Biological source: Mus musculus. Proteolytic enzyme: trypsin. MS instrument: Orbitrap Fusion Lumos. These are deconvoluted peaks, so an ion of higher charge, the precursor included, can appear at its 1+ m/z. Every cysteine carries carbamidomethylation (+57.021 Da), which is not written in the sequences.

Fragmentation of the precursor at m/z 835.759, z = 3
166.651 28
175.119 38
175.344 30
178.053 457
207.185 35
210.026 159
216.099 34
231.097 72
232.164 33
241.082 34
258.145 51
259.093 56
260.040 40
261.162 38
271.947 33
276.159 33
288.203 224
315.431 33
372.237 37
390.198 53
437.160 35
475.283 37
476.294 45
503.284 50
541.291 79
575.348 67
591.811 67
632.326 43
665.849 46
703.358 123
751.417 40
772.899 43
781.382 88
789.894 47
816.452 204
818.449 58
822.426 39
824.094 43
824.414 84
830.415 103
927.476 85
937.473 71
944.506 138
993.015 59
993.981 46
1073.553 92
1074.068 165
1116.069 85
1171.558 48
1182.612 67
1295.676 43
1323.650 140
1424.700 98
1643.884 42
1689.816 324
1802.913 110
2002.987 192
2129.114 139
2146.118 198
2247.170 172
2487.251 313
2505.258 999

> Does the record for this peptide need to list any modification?
No, there is none to report.

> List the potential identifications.
#1 EETPGQRPVVTETHQLAELNEK (confidence 0.99)

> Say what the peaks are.
276.159  y2
390.198  y3
503.284  y4
632.326  y5
703.358  y6
816.452  y7
944.506  y8
541.291  y9(2+)
1182.612  y10
591.811  y10(2+)
2146.118  y19
1073.553  y19(2+)
2247.170  y20
259.093  b2
1323.650  b12
1424.700  b13
781.382  b14(2+)
1689.816  b15
1802.913  b16
937.473  b17(2+)
2002.987  b18
258.145  y2-H2O
927.476  y8-NH3
2129.114  y19-NH3
241.082  b2-H2O
1171.558  b21-NH3(2+)
231.097  a2
2505.258  p

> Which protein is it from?
Serine/arginine repetitive matrix protein 2 (Srrm2, Q8BTI8), residues 109 to 130.

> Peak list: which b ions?
b2, b12, b13, b14, b15, b16, b17 and b18.

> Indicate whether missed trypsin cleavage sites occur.
None present.

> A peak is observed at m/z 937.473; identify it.
That peak, m/z 937.473, is b17(2+): the first 17 residues (EETPGQRPVVTETHQLA), charge 2+.